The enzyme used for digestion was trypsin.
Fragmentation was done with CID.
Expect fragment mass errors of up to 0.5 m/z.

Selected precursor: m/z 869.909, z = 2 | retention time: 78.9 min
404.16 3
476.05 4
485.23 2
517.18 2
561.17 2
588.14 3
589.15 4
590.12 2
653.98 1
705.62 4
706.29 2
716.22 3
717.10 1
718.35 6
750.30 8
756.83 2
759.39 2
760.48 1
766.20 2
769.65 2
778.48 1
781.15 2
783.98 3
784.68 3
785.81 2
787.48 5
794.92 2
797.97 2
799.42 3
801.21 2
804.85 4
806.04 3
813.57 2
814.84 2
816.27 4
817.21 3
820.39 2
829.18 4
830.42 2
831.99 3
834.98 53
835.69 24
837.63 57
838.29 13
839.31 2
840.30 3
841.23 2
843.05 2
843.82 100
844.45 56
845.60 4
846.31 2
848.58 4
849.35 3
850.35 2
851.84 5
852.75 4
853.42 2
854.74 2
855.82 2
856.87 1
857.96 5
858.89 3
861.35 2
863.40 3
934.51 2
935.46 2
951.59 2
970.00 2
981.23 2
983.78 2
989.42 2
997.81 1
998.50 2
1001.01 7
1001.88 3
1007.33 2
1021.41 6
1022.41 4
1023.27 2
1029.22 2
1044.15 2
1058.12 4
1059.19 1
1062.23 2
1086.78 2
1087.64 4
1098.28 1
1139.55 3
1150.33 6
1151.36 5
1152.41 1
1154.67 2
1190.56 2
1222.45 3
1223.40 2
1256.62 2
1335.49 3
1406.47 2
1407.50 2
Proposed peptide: [Carbamidomethyl]-TSDDIESAFQALAEGK
How sure: 40%
Not ruled out: none of these 60%
Peaks accounted for:
- y4, 404.16
- b4, 476.05
- y6, 588.14
- b5, 589.15
- b5 13C, 590.12
- y7, 716.22
- y7 13C, 717.10
- y8, 863.40
- y9, 934.51
- y10, 1021.41
- y10 13C, 1022.41
- b11, 1222.45
- b11 13C, 1223.40
- b12, 1335.49